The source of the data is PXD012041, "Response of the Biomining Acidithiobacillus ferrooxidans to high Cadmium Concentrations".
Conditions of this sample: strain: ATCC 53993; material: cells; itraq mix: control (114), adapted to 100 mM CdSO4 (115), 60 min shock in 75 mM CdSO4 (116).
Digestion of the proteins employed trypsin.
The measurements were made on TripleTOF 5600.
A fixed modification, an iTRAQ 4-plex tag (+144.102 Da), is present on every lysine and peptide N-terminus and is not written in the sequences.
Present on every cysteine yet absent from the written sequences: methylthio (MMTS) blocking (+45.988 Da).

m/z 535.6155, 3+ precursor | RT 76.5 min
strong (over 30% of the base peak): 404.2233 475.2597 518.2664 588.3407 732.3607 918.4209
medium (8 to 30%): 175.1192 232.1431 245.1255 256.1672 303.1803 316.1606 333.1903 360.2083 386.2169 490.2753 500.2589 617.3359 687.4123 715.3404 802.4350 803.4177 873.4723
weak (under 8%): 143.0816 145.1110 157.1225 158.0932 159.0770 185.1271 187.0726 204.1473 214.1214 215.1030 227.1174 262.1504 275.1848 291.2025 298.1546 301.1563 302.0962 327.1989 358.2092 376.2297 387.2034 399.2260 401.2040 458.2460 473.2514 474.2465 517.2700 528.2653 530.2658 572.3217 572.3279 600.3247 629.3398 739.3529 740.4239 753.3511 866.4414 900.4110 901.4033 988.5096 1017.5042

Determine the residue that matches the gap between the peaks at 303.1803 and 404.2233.
For a gap of 101.0430, the match is threonine (T), with residue mass 101.0477.

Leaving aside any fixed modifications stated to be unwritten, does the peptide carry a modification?
No reportable modification.

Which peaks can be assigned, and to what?
y1 at 175.1192, y2 at 262.1504, y3 at 333.1903, y5 at 475.2597, y6 at 588.3407, y7 at 687.4123, y8 at 802.4350, y9 at 873.4723, y10 at 988.5096, b1 at 232.1431, b2 at 303.1803, b3 at 404.2233, b4 at 518.2664, b5 at 617.3359, b6 at 732.3607, b8 at 918.4209, b9 at 1017.5042, y1-NH3 at 158.0932, y2-NH3 at 245.1255, y3-NH3 at 316.1606, y4-NH3 at 387.2034, b3-H2O at 386.2169, b4-H2O at 500.2589, b6-NH3 at 715.3404, b8-H2O at 900.4110, b8-NH3 at 901.4033, a1 at 204.1473, a2 at 275.1848, a3 at 376.2297, a4 at 490.2753, internal AA at 143.0816, internal AS at 159.0770, internal LA at 185.1271, internal DA at 187.0726, internal VD at 215.1030, internal DAD at 302.0962, internal LAAA at 327.1989

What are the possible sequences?
SATNVDADVLAAASR, very strong

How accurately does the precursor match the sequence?
Expected m/z 535.6169; deviation -2.5 ppm.

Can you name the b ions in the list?
b1, b2, b3, b4, b5, b6, b8 and b9.

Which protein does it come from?
D-3-phosphoglycerate dehydrogenase (DN052_02495, A0A2W1K4Z2), residues 50 to 64.